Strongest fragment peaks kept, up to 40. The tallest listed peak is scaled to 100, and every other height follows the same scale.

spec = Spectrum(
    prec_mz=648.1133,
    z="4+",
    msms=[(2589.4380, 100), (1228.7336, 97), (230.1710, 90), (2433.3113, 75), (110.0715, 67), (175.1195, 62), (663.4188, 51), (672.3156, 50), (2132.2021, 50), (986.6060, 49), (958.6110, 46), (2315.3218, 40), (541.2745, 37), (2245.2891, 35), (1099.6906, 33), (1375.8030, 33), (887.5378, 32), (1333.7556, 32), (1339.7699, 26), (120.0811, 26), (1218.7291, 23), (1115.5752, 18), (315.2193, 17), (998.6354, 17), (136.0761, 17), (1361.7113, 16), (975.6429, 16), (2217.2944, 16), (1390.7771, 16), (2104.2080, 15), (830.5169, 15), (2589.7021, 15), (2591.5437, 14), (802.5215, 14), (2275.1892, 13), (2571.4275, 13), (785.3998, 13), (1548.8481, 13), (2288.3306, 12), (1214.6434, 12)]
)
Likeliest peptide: [TMT6plex]-K[TMT6plex]NEGVIEFVSYSDMK[TMT6plex]R
How sure: 99%
Mods: a TMT 6/10/11-plex tag on the N-terminus, a TMT 6/10/11-plex tag on K1 and a TMT 6/10/11-plex tag on K15; Molecular formula: C107[13C]12H192N25[15N]3O33S; Precursor mass error: +0.0 ppm; Bonds covered: 9 of 15; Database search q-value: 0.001; Taxon: Homo sapiens; Measured neutral mass: 2588.424 Da; Residues the ladder does not order: K1-E3, S10-D13, M14-K15
Annotated peaks:
120.0811 → imm F
136.0761 → imm Y
175.1195 → y1
230.1710 → intact tag
663.4188 → y3
802.5215 → a3
830.5169 → b3
887.5378 → b4
958.6110 → a5
986.6060 → b5
1099.6906 → b6
1115.5752 → y7
1214.6434 → y8
1228.7336 → b7
1361.7113 → y9
1375.8030 → b8
2589.4380 → precursor

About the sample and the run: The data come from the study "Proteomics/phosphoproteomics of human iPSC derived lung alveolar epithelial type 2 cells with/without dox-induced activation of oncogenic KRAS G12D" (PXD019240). Sample source (organism): Homo sapiens. The sample: strain: iPSC line with NKX2-1 GFP and SFTPC tdTomato reporters; material: iPSC-derived alveolar epithelial type 2 cells; genotype: doxycycline-inducible KRAS G12D in AAVS1; extract: whole proteome; tmt mix: doxycycline vs vehicle. The protease here was trypsin. Instrument for these spectra: Q Exactive HF-X. Fragment m/z values are singly charged equivalents where a charge could be assigned, and as recorded otherwise.